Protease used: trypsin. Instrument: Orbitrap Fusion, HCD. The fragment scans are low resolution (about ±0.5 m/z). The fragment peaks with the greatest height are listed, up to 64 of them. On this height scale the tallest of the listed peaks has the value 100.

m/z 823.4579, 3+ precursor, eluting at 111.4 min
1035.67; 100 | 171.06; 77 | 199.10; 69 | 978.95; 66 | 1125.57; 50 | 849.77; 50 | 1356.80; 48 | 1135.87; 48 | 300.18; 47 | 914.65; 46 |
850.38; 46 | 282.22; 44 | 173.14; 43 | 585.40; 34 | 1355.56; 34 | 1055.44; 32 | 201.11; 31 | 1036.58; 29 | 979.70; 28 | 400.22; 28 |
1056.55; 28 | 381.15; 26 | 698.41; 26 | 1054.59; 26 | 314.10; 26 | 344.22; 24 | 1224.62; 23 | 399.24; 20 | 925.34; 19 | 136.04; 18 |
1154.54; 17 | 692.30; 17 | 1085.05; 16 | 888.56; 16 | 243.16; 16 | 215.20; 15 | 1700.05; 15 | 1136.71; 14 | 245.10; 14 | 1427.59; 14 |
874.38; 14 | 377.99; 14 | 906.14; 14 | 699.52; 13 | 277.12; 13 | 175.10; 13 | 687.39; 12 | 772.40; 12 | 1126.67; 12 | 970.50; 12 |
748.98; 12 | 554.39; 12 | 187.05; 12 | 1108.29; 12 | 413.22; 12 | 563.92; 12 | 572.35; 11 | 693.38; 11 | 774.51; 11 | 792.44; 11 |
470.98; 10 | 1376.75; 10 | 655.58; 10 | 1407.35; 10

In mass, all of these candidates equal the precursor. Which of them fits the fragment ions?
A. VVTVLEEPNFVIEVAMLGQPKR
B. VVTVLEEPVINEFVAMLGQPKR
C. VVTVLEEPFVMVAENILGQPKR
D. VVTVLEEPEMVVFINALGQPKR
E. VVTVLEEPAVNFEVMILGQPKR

Result: C, VVTVLEEPFVMVAENILGQPKR.

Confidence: confident
Marked peaks: 175.10 -> y1, 400.22 -> y3, 201.11 -> y3(2+), 585.40 -> y5, 698.41 -> y6, 1054.59 -> y9, 1125.57 -> y10, 1224.62 -> y11, 1355.56 -> y12, 849.77 -> y15(2+), 914.65 -> y16(2+), 978.95 -> y17(2+), 1035.67 -> y18(2+), 1085.05 -> y19(2+), 1135.87 -> y20(2+), 199.10 -> b2, 300.18 -> b3, 399.24 -> b4, 772.40 -> b14(2+), 792.44 -> y14-H2O(2+), 282.22 -> b3-H2O, 381.15 -> b4-H2O, 171.06 -> a2, 699.52 -> y6 M+1, 1126.67 -> y10 M+1